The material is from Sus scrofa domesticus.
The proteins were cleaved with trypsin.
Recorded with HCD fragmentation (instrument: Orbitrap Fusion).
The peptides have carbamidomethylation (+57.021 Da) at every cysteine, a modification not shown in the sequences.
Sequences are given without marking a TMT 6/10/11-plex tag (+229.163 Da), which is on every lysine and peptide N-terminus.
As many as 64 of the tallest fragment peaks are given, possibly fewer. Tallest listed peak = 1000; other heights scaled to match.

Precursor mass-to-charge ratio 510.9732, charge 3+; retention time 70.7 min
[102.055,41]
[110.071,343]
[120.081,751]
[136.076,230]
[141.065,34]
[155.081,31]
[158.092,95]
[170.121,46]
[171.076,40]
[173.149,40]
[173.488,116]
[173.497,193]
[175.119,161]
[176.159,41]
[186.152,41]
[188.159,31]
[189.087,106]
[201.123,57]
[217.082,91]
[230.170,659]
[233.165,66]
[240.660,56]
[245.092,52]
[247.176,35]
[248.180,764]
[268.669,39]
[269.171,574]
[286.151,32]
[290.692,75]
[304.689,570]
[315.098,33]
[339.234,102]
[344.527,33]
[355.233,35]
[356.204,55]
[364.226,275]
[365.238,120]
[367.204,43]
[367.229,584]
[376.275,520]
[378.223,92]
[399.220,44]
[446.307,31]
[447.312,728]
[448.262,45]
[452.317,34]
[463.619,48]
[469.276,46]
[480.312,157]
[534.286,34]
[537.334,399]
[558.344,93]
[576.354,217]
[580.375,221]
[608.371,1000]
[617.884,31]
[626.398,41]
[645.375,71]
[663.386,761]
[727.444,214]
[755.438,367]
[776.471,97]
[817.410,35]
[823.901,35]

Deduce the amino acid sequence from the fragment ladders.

Precursor neutral mass is 1529.898 Da (m/z 510.9732, charge state 3+).

y ladder as read from the C-terminus, with water plus a proton (19.018) as the base:
y1 376.275: +357.257 = K(+229.16)
y2 447.312: +71.037 = A
y3 576.354: +129.042 = E
y4 663.386: +87.032 = S
y5 776.471: +113.085 = L/I
Remaining mass between the last y ion and MH+: 754.43 = unidentified residues

b ladder, starting at 1.007 for a proton, read from the N-terminus:
b1 367.229: +366.222 = H with the terminal +229.16
b2 480.312: +113.083 = L/I
b3 537.334: +57.022 = G
b4 608.371: +71.037 = A
b5 755.438: +147.067 = F

With a calculated mass of 1529.897 Da, HIGAFISEAK is the matched peptide. Caveat: nothing in these steps tells L from I.

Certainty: near certain
Peak assignments:
ion	m/z
y_1	376.28
y_2	447.31
y_3	576.35
y_4	663.39
y_5	776.47
b_1	367.23
b_2	480.31
b_2^2+	240.66
b_3	537.33
b_3^2+	269.17
b_4	608.37
b_4^2+	304.69
b_5	755.44
b_5^2+	378.22
y_3-H2O	558.34
y_4-H2O	645.38
b_7-H2O^2+	469.28
a_1	339.23
a_2	452.32
a_4	580.38
a_5	727.44
internal-SE-CO	189.09
internal-IS	201.12
internal-SE	217.08
imm(E)	102.06
imm(H)	110.07
imm(F)	120.08
cleaved tag	230.17